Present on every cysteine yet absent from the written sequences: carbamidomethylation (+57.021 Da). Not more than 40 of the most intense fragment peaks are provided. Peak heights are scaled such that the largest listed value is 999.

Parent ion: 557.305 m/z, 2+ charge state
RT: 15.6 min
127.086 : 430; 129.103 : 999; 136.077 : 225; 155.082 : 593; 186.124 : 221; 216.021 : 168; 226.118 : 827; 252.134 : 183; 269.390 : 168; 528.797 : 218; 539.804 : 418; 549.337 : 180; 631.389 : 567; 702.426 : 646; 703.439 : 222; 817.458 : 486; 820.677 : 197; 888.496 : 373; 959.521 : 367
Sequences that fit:
1) GPAADAGLTGRK	0.99
Modifications: none | Molecular formula: C46H80N16O16 | Intensity explained: 74% | Bonds covered: 6 of 11 | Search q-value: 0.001 | Precursor neutral mass: 1112.595 Da | Termini: one end was not made by the enzyme
Fragment ions:
631.389,y(6)
702.426,y(7)
817.458,y(8)
888.496,y(9)
959.521,y(10)
528.797,y(11)²⁺
155.082,b(2)
226.118,b(3)
129.103,y(1)-H2O
127.086,a(2)

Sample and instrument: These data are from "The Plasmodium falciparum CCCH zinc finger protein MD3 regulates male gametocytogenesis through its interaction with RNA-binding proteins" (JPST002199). Conditions of this sample: organism: Plasmodium falciparum. Proteins were subjected to digestion with trypsin. Tandem mass spectra were obtained by HCD.